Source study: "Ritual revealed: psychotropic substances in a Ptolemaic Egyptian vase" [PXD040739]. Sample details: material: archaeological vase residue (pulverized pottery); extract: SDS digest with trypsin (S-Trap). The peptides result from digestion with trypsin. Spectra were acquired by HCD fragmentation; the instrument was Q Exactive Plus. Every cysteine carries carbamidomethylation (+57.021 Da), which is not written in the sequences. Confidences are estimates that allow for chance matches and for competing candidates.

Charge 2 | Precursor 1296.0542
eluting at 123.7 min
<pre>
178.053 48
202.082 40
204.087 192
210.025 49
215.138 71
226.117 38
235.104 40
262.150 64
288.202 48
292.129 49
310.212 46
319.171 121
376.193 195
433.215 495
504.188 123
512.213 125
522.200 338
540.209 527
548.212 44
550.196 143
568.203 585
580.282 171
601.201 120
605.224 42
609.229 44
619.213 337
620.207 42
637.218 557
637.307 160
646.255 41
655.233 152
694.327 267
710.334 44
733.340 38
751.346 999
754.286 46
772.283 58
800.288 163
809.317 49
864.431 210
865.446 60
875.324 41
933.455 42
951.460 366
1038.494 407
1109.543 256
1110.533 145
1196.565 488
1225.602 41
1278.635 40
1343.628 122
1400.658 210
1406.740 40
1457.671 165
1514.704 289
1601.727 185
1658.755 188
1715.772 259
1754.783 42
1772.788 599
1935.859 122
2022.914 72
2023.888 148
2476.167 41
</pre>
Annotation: 262.150 -> y2, 319.171 -> y3, 376.193 -> y4, 433.215 -> y5, 580.282 -> y6, 637.307 -> y7, 694.327 -> y8, 751.346 -> y9, 864.431 -> y10, 951.460 -> y11, 1038.494 -> y12, 1109.543 -> y13, 1196.565 -> y14, 1343.628 -> y15, 1400.658 -> y16, 1457.671 -> y17, 1514.704 -> y18, 1601.727 -> y19, 1658.755 -> y20, 1715.772 -> y21, 1772.788 -> y22, 1935.859 -> y23, 202.082 -> b3, 733.340 -> y9-H2O, 933.455 -> y11-H2O, 1754.783 -> y22-H2O, 292.129 -> int(GSF)
Top candidate: GGSFGYSYGGGSGGGFSASSLGGGFGGGSR
Confidence: 99%
Mass error: -6.6 ppm | Bonds covered: 23 of 29 | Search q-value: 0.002 | Observed mass: 2590.094 Da | Peptide ends: one end was not made by the enzyme | Residues whose order the peaks leave open: G1-S3, F4-S7, S29-R30